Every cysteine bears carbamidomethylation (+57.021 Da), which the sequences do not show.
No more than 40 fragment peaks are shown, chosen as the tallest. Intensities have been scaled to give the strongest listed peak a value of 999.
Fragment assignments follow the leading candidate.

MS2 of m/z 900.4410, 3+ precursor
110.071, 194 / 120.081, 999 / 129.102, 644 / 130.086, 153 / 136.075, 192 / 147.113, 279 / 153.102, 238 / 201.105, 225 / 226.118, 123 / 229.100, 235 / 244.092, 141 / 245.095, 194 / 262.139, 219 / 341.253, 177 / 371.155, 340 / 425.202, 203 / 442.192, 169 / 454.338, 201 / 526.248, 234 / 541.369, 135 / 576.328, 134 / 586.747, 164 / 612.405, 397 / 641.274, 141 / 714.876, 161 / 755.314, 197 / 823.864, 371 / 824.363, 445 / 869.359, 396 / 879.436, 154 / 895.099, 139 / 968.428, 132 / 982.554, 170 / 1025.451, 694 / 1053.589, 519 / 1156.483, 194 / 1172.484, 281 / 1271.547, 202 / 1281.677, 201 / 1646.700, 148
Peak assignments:
y1	147.113
y2	262.139
y3	425.202
y4	526.248
y5	641.274
y6	755.314
y7	869.359
y8	968.428
y9	1025.451
y10	1172.484
y10++	586.747
y11	1271.547
y14	1646.700
y14++	823.864
b3	341.253
b4	454.338
b5	541.369
b6	612.405
b10	982.554
b11	1053.589
b13	1281.677
b14++	714.876
y1-H2O	129.102
y1-NH3	130.086
int(PM-CO)	201.105
int(PM)	229.100
int(PSAD)	371.155
int(PSADA)	442.192
F immonium	120.081
Y immonium	136.075
y14++ M+1	824.363
ID: KVIISAPSADAPMFVM[Oxidation]GVNNDTYDK
Posterior probability: 99%
Other contenders: nothing close
Mods: oxidation on M16
Elemental formula: C118H187N29O39S2
Theoretical neutral mass: 2698.2982 Da
Precursor mass error: +1.1 ppm
Matched intensity: 86%
Bonds covered: 18 of 24
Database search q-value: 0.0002
Observed mass: 2698.301 Da
Order not fixed by the main ion series: K1-I3, P7-D10, P12-M13

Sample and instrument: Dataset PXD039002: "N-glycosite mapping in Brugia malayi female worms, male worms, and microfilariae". The sample derives from Brugia malayi. Sample details: material: whole worms; time: adult male; treatment: PNGase F deglycosylation in 18O water; extract: total tryptic peptides (no enrichment). Digest: trypsin. The experiment used Q Exactive as its mass spectrometer.